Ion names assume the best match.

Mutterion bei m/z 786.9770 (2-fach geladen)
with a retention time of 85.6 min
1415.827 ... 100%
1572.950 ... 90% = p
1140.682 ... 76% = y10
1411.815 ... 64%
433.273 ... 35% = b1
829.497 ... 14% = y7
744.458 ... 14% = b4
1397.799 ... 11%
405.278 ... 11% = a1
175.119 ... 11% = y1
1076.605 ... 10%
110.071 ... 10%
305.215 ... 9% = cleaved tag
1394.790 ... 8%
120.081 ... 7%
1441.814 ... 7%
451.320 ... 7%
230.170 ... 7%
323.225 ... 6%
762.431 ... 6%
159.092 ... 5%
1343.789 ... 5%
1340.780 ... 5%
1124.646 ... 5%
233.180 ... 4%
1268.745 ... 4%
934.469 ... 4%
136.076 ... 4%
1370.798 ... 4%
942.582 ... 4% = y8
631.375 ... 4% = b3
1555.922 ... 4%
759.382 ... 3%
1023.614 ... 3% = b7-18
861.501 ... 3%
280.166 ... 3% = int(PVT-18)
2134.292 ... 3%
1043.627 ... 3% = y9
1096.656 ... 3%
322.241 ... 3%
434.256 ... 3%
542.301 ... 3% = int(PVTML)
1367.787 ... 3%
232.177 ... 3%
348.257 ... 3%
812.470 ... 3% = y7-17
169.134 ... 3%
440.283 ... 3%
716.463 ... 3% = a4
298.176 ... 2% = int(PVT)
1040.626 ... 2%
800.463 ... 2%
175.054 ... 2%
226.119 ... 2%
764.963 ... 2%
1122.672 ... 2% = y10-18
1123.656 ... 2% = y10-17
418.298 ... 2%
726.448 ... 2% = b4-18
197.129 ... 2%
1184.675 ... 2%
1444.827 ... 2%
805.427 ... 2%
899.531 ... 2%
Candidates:
1) [TMTpro]-QPTLPVTMLIR, 0.99
Elemental formula: C65[13C]7H126N16[15N]2O18S
Explained intensity: 46%
Bond coverage: 5 of 10
Order not shown by the fragments: P5-I10

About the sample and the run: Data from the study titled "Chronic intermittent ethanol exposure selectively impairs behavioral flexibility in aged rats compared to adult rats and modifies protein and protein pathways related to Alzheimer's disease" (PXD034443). Taxon: Rattus norvegicus. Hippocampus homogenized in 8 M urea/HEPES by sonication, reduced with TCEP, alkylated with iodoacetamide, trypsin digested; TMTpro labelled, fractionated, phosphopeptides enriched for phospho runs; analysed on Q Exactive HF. Conditions of this sample: material: hippocampus; time: aged (70 weeks old at start); tmt mix: ethanol gavage and water gavage rats; fraction: 5. Enzyme: trypsin. The data come from Q Exactive HF.